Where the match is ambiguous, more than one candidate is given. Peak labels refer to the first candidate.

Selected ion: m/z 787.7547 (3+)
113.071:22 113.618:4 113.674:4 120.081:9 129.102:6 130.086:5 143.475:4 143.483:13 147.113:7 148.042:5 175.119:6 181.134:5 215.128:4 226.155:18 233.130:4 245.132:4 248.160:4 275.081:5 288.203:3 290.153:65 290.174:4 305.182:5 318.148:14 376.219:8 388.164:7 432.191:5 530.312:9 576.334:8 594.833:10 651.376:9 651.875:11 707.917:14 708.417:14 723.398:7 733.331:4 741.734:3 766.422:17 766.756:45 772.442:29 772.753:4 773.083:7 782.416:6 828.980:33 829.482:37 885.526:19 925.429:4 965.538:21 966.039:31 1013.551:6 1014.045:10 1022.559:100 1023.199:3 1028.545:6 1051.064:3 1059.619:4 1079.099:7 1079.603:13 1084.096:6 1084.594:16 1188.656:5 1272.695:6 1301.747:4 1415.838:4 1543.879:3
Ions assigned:
m/z 147.113: y1+
m/z 248.160: y2+
m/z 305.182: y3+
m/z 376.219: y4+
m/z 576.334: y6+
m/z 1059.619: y10+
m/z 530.312: y10++
m/z 1188.656: y11+
m/z 594.833: y11++
m/z 1301.747: y12+
m/z 651.376: y12++
m/z 707.917: y13++
m/z 1543.879: y14+
m/z 772.442: y14++
m/z 828.980: y15++
m/z 885.526: y16++
m/z 965.538: y17++
m/z 1022.559: y18++
m/z 1079.099: y19++
m/z 318.148: b2+
m/z 432.191: b3+
m/z 129.102: y1-H2O+
m/z 130.086: y1-NH3+
m/z 1013.551: y18-H2O++
m/z 1014.045: y18-NH3++
m/z 290.153: a2+
m/z 766.422: parent-CH4SO+++
m/z 275.081: int(NC(cam))
m/z 388.164: int(INC(cam))
m/z 651.875: y12++ isotope
m/z 708.417: y13++ isotope
m/z 829.482: y15++ isotope
m/z 966.039: y17++ isotope
m/z 1079.603: y19++ isotope
Candidate: (cam)-M(ox)INC(cam)LLELLELRVDTVAGTK
Estimated probability: 85%
Calculated mass: 2360.2444 Da
Share of listed intensity explained: 70%
Source protein: Condensin complex subunit 1 (dpy-28, Q9U2M1)
Location: 208-227
Observed mass: 2360.242 Da

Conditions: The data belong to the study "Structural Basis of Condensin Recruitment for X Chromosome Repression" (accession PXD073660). Species sampled: Caenorhabditis elegans. Enzymatic digestion was performed using trypsin. Acquisition was done on Orbitrap Ascend.